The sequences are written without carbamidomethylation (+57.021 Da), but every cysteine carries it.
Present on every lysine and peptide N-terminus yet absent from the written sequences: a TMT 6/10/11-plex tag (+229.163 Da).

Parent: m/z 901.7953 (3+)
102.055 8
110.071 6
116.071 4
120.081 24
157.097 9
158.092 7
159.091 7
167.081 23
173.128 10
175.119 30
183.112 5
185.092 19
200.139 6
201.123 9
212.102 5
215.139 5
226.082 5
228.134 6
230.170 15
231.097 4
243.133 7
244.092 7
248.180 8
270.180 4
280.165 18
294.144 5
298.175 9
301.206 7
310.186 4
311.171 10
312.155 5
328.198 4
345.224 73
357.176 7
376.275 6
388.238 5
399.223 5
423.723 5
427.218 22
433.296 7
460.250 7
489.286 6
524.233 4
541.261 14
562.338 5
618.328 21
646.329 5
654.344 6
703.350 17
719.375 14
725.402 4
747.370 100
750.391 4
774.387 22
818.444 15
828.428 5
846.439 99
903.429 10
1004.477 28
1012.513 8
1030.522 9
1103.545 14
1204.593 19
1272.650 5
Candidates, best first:
#1 ASTEEVPSLENLTVTEAGWDGLR (prob. 99%)
Chemical formula: C114[13C]4H188N29[15N]O42; Calculated monoisotopic mass: 2702.3602 Da; Mass error: +1.4 ppm; Intensity explained: 87%; Bond coverage: 18 of 22; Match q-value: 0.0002; Taxon: Mus musculus; Order not fixed by the main ion series: P7-S8, L9-E10, N11-L12, G21-L22
Peak labels: imm. E at 102.055, int. PS-CO at 157.097, y1-NH3 at 158.092, imm. W at 159.091, int. PS-H2O at 167.081, int. SL-CO at 173.128, y1 at 175.119, int. SL-H2O at 183.112, int. PS at 185.092, int. NL-CO at 200.139, int. SL at 201.123, int. LT at 215.139, int. EN-H2O at 226.082, int. NL at 228.134, whole tag at 230.170, int. TE at 231.097, int. LE at 243.133, int. EN at 244.092, int. PSL-H2O at 280.165, int. PSL at 298.175, b1 at 301.206, y3-NH3 at 328.198, y3 at 345.224, int. LEN at 357.176, b2 at 388.238, int. PSLE at 427.218, y4 at 460.250, b3 at 489.286, int. PSLEN at 541.261, b4 at 618.328, y5 at 646.329, int. PSLENL at 654.344, y6 at 703.350, a5 at 719.375, b5 at 747.370, y7 at 774.387, a6 at 818.444, b6-H2O at 828.428, b6 at 846.439, y8 at 903.429, y9 at 1004.477, b8-H2O at 1012.513, b8 at 1030.522, y10 at 1103.545, y11 at 1204.593, b10 at 1272.650

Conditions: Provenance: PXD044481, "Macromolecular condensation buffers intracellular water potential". The sample derives from Mus musculus. Experimental condition: material: primary lung fibroblasts; tmt channels: control, hypoosmotic, hyperosmotic, low temperature, high temperature (duplicates) mixed in one run. Digested with trypsin. Acquisition: HCD on Q Exactive.